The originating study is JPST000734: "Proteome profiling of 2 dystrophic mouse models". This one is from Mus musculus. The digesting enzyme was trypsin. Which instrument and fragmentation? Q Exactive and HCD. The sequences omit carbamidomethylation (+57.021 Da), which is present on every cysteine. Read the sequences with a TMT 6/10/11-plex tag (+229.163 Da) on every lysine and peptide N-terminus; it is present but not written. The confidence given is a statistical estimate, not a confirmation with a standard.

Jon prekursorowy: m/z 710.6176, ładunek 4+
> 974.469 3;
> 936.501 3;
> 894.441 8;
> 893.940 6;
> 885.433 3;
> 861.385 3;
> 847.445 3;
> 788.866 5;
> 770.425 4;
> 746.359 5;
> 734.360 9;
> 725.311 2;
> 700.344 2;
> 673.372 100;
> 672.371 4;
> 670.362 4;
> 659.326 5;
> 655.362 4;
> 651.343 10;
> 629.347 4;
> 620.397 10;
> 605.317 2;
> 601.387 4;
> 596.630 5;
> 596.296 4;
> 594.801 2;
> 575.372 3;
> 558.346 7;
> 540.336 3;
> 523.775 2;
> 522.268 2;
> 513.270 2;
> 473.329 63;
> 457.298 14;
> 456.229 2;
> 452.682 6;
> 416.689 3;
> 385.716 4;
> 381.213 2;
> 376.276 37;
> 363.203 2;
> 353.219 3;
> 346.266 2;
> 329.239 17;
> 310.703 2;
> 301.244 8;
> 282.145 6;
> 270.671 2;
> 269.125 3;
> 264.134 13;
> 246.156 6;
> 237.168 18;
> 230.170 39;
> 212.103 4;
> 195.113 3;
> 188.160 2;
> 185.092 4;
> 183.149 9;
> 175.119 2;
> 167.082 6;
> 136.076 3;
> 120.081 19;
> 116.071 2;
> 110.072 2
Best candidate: unassigned
Measured neutral mass: 2838.441 Da